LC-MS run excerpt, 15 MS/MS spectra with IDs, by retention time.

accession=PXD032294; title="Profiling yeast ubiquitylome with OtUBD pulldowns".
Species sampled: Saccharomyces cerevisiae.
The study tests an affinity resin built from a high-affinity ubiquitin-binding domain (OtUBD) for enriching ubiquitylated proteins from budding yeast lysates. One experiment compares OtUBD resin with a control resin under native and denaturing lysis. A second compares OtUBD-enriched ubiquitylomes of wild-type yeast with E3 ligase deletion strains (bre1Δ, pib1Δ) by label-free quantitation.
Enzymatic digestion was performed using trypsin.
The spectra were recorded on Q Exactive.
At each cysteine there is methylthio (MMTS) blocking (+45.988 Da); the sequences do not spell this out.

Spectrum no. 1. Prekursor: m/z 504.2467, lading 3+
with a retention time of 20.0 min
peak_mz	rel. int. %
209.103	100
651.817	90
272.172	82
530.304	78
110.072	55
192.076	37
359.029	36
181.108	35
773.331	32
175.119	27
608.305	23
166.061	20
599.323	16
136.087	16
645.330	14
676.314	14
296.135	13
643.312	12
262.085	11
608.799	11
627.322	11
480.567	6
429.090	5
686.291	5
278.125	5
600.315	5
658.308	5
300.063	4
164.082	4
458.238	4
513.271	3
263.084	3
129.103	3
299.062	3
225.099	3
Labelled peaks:
y1 175.12
y5 530.30
y6 645.33
y8 2+ 458.24
y10 2+ 608.31
y11 2+ 651.82
y12 3+ 480.57
b2 209.10
b3 296.14
b3-H2O 278.13
a2 181.11
int(HS) 225.10
imm. H 110.07
Candidate sequences: {"AHSYHNRN[+0.9840]GGLQR": 0.98}
Modifications: deamidation on N8
Formula: C62H95N25O20
Precursor neutral mass: 1509.718 Da

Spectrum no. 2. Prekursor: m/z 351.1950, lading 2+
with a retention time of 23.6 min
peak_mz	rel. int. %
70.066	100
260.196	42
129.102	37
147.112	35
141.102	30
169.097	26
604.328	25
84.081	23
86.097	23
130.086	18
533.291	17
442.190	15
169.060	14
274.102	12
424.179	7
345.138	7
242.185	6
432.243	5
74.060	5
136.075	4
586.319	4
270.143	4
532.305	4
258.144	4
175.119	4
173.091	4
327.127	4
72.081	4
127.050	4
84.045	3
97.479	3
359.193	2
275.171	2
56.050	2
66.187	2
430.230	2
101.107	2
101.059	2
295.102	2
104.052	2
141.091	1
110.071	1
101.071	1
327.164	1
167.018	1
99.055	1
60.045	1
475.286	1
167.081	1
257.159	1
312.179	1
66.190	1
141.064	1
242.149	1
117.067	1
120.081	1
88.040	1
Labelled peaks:
y1 147.11
y2 260.20
y4 432.24
y5 533.29
y6 604.33
b2 169.10
b3 270.14
b4 327.16
b5 442.19
y1-H2O 129.10
y1-NH3 130.09
y2-H2O 242.19
y5-H2O 2+ 258.14
y6-H2O 586.32
b5-H2O 424.18
a2 141.10
a3 242.15
int(AT) 173.09
int(TGD) 274.10
int(ATGD) 345.14
imm. P 70.07
imm. T 74.06
imm. K-NH3 84.08
imm. L/I 86.10
imm. D 88.04
imm. K 101.11
Candidate sequences: {"PATGDLK": 0.99}
Modifications: none
Formula: C30H52N8O11
Precursor neutral mass: 700.375 Da

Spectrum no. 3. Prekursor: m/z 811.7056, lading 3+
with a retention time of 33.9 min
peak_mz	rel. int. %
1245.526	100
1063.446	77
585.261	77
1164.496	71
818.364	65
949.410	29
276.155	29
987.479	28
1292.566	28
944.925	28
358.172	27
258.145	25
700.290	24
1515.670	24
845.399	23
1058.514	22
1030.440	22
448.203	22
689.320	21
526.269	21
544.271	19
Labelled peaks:
y2 276.16
y4 448.20
y5 585.26
y6 700.29
y9 1030.44
y12 1245.53
y15 1515.67
b3 358.17
b5 544.27
b8 845.40
b10 987.48
b11 1058.51
y2-H2O 258.15
Candidate sequences: {"KNDSVTAEAAAQSGASKDDHGDEK at M+2": 0.99}
Modifications: none
Formula: C96H155N31O43
Precursor neutral mass: 2432.095 Da (M+2 peak)

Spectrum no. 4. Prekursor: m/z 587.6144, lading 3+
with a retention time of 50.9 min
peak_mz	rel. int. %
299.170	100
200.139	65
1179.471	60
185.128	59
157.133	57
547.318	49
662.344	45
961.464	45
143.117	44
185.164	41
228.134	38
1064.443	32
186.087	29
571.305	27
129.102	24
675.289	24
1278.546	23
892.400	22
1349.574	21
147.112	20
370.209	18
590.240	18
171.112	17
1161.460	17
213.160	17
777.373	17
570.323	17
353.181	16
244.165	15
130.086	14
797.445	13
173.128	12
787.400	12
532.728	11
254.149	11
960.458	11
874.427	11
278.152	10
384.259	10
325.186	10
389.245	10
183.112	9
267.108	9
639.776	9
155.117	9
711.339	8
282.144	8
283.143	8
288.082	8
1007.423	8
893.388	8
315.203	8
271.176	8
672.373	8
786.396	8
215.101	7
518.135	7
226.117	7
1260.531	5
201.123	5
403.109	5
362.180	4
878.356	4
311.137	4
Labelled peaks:
y1 147.11
y3 389.25
y5 547.32
y6 662.34
y7 777.37
y8 892.40
y9 1007.42
y10 1064.44
y10 2+ 532.73
y11 1179.47
y11 2+ 590.24
y12 1278.55
y12 2+ 639.78
y13 1349.57
y13 2+ 675.29
b2 185.13
b3 299.17
y1-H2O 129.10
y1-NH3 130.09
y11-H2O 1161.46
y12-H2O 1260.53
b3-NH3 282.14
a2 157.13
a3 271.18
int(AV-CO) 143.12
int(AV) 171.11
int(AN) 186.09
int(NI-CO) 200.14
int(VD) 215.10
int(NI) 228.13
int(DGD) 288.08
int(ANIA) 370.21
int(DGDD) 403.11
Candidate sequences: {"IANIAVDGDDDN[+0.9840]GTNKK": 0.99}
Modifications: deamidation on N12
Formula: C71H117N21O31
Precursor neutral mass: 1759.821 Da

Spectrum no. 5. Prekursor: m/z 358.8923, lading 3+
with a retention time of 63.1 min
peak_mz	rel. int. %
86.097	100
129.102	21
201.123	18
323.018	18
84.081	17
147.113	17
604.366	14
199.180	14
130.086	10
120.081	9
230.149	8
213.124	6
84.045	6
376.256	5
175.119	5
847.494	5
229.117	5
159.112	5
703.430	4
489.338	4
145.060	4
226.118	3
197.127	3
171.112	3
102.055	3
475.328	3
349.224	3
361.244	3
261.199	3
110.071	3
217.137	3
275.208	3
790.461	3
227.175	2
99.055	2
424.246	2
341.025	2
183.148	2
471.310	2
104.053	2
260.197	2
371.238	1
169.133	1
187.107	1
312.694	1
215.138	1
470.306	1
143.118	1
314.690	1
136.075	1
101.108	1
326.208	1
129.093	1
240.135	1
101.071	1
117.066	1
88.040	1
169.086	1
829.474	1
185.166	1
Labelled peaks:
y1 147.11
y2 275.21
y3 376.26
y4 489.34
y5 604.37
y6 703.43
y7 790.46
y8 847.49
y8 2+ 424.25
b2 227.18
b5 470.31
y1-H2O 129.10
y1-NH3 130.09
y8-H2O 829.47
a2 199.18
int(GS-CO) 117.07
int(LG-CO) 143.12
int(GS) 145.06
int(SV-CO) 159.11
int(LG) 171.11
int(SV) 187.11
int(IT-H2O) 197.13
int(DI-CO) 201.12
int(IT) 215.14
int(DI) 229.12
int(TK) 230.15
imm. K-NH3 84.08
imm. L/I 86.10
imm. D 88.04
imm. K 101.11
Candidate sequences: {"ILGSVDITKK at M+1": 0.99}
Modifications: none
Formula: C48H88N12O15
Precursor neutral mass: 1073.655 Da (M+1 peak)

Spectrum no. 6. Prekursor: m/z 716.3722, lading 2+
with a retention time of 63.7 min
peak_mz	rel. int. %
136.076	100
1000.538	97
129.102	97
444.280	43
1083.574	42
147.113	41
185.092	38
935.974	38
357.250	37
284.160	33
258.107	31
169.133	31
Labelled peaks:
y1 147.11
y3 357.25
y4 444.28
y10 1000.54
b2 185.09
b3 284.16
y1-H2O 129.10
y11-CH4SO 1083.57
Candidate sequences: {"SPVM[+15.9949]NSAANVSPLK at M+1": 0.90}
Modifications: oxidation on M4
Formula: C60H103N17O21S
Precursor neutral mass: 1430.730 Da (M+1 peak)

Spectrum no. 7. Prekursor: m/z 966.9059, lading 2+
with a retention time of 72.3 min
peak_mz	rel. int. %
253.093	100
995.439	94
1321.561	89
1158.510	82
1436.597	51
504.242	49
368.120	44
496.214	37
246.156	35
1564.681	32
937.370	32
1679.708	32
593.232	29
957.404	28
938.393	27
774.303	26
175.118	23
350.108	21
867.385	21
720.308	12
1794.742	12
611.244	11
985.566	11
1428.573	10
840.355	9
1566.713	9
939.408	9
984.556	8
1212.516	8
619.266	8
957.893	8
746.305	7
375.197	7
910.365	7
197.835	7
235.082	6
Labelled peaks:
y1 175.12
y2 246.16
y3 375.20
y4 504.24
y5 619.27
y6 720.31
y7 867.39
y9 995.44
y10 1158.51
y11 1321.56
y12 1436.60
y13 1564.68
y14 1679.71
y14 2+ 840.36
y15 1794.74
b2 253.09
b3 368.12
b4 496.21
b5 611.24
b6 774.30
b7 937.37
b12 1428.57
b2-H2O 235.08
b3-H2O 350.11
b5-H2O 593.23
a6 746.31
parent-H2O 2+ 957.40
parent-NH3 2+ 957.89
Candidate sequences: {"HDDKDYYGAFTDEEAR at M+1": 0.99}
Modifications: none
Formula: C83H114N22O32
Precursor neutral mass: 1931.797 Da (M+1 peak)

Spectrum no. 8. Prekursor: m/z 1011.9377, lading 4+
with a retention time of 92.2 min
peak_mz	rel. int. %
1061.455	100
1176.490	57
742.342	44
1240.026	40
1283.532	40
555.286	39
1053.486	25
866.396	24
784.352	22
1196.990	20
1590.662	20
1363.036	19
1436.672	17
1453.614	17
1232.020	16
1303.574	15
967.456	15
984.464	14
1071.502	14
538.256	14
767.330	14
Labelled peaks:
y6 742.34
y9 1061.46
y10 1176.49
y12 1453.61
y13 1590.66
y22 2+ 1240.03
y23 2+ 1283.53
b5 555.29
b7 784.35
b9 984.46
b10 1071.50
b5-NH3 538.26
b7-NH3 767.33
b8-NH3 866.40
b9-NH3 967.46
b10-H2O 1053.49
b12-H2O 1303.57
Candidate sequences: {"LNNNVNDVTSYSSASSSTENAADLHNYN[+0.9840]GFDEHTEAR": 0.90}
Modifications: deamidation on N28
Formula: C166H246N50O69
Precursor neutral mass: 4043.722 Da

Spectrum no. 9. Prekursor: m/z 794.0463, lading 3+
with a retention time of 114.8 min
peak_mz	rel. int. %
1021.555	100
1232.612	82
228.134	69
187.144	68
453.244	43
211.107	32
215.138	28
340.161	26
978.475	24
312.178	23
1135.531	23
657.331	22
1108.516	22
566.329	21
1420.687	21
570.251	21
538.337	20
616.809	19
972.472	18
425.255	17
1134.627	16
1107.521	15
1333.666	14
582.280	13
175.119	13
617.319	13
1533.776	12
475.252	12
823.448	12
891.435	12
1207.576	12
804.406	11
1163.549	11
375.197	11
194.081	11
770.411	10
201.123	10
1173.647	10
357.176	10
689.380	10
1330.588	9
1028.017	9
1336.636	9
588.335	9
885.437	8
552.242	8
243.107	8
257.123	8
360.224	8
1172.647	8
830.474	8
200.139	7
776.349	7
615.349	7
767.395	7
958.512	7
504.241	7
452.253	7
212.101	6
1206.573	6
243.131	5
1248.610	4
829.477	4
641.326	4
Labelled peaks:
y1 175.12
y2 312.18
y3 425.26
y4 538.34
y7 823.45
y11 1330.59
b2 228.13
b3 375.20
y11-H3PO4 1232.61
y11-H3PO4 2+ 616.81
y12-H3PO4 1333.67
y13-H3PO4 1420.69
y14-H3PO4 1533.78
y14-H3PO4 2+ 767.40
y19-H3PO4 2+ 1028.02
b2-NH3 211.11
a2 200.14
Candidate sequences: {"VQFSTSVLSTPS[+79.9663]NEGNNLIHR": 0.90}
Modifications: phosphorylation on S12
Formula: C98H159N30O37P
Precursor neutral mass: 2379.117 Da

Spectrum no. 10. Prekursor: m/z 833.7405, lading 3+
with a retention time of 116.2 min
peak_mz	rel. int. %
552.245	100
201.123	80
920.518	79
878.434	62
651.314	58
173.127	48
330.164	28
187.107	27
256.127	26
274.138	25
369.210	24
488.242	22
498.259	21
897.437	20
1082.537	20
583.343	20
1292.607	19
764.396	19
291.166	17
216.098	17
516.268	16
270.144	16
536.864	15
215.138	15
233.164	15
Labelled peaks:
y3 291.17
y5 552.25
y6 651.31
y7 764.40
y8 878.43
y12 1292.61
b2 187.11
b3 274.14
b5 516.27
y5-CH4SO 488.24
b3-H2O 256.13
b4-H2O 369.21
b5-H2O 498.26
int(SL-CO) 173.13
int(SL) 201.12
int(TN) 216.10
int(SLE) 330.16
Candidate sequences: {"SVSLELSSIDSSATNQNLVNM[+15.9949]GSK at M+2": 0.85}
Modifications: oxidation on M21
Formula: C101H173N29O42S
Precursor neutral mass: 2498.200 Da (M+2 peak)

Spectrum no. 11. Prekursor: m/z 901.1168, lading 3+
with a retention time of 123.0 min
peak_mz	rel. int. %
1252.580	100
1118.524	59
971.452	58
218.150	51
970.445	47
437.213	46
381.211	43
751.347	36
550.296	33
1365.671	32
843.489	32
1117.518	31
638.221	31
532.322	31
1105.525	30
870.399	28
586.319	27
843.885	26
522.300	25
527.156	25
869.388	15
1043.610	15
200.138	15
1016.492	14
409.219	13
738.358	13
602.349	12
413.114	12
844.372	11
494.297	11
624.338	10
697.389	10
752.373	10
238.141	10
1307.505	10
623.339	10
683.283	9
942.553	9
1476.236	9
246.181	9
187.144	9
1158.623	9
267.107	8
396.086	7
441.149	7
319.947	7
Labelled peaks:
y2 246.18
y5 602.35
y7 843.49
y8 942.55
y9 1043.61
y9 2+ 522.30
y10 1158.62
b6 586.32
b10 1016.49
Candidate sequences: {"TGVTNISDLDPNSNNDTVQIQEVVK at M+1": 0.85}
Modifications: none
Formula: C112H186N32O45
Precursor neutral mass: 2700.329 Da (M+1 peak)

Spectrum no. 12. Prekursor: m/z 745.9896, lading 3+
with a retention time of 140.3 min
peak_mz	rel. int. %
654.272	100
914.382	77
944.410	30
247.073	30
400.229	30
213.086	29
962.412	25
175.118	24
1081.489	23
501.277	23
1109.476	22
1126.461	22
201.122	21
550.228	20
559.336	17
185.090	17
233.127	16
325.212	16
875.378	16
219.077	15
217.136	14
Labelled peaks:
y5 654.27
y7 914.38
y9 1126.46
b4 550.23
b7 875.38
b8 962.41
b9 1109.48
b8-H2O 944.41
a9 1081.49
int(PD-CO) 185.09
int(PD) 213.09
Candidate sequences: {"DRDYPVESFPDPYPCFNK at M+1": 0.90}
Modifications: only the fixed ones
Formula: C101H139N23O31S2
Precursor neutral mass: 2234.947 Da (M+1 peak)

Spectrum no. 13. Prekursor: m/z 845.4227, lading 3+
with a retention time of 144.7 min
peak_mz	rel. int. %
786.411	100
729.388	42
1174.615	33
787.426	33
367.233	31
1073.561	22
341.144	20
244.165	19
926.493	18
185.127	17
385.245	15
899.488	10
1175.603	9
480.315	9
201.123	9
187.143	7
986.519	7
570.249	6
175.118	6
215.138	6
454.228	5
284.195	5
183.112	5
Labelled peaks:
y1 175.12
y6 729.39
y7 786.41
y8 899.49
y9 986.52
y10 1073.56
y11 1174.62
b2 185.13
b3 284.20
b4 385.25
b4-H2O 367.23
b5-H2O 480.32
int(VT-H2O) 183.11
int(TI-CO) 187.14
int(VT) 201.12
int(TI) 215.14
int(PNE) 341.14
int(PNEI) 454.23
Candidate sequences: {"ALVTISGNCPNEITSSIGPNELTR at M+2": 0.90}
Modifications: only the fixed ones
Formula: C105H178N30O38S2
Precursor neutral mass: 2533.246 Da (M+2 peak)

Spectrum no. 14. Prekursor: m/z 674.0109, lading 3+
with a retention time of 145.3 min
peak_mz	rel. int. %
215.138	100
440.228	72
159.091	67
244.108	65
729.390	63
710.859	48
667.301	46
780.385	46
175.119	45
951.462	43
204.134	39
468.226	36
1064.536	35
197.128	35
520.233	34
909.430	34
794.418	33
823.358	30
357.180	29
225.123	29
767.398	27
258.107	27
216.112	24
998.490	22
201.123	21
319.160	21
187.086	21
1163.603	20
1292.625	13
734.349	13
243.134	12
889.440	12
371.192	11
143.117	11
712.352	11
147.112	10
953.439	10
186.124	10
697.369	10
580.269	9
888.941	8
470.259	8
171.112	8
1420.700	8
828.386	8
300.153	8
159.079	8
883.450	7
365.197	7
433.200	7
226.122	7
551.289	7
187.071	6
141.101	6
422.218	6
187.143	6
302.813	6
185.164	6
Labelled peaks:
y1 147.11
y2 204.13
y3 319.16
y4 433.20
y5 580.27
y7 823.36
y8 951.46
y9 1064.54
y10 1163.60
y11 1292.63
y13 1420.70
y13 2+ 710.86
y14 2+ 767.40
y16 2+ 888.94
b2 243.13
b3 300.15
y2-H2O 186.12
b2-H2O 225.12
b4-H2O 468.23
a2 215.14
int(LG-CO) 143.12
int(LG) 171.11
int(GW-CO) 216.11
int(GW) 244.11
int(GAE) 258.11
int(IGAE) 371.19
imm. W 159.09
y16 2+ isotope 889.44
Candidate sequences: {"ELGWIGAEVIKNEFNDGK at M+1": 0.99}
Modifications: none
Formula: C91H139N23O29
Precursor neutral mass: 2019.011 Da (M+1 peak)

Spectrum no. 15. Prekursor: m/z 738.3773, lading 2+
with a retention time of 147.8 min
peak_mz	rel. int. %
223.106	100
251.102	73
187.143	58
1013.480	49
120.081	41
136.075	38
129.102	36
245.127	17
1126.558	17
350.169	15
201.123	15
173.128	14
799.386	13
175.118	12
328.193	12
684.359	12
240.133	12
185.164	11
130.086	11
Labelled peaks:
y6 684.36
y7 799.39
y9 1013.48
y10 1126.56
b2 251.10
b3 350.17
y1-H2O 129.10
y1-NH3 130.09
a2 223.11
imm. F 120.08
imm. Y 136.08
Candidate sequences: {"SYVIDVN[+0.9840]GFSFVK": 0.85}
Modifications: deamidation on N7
Formula: C70H102N14O21
Precursor neutral mass: 1474.740 Da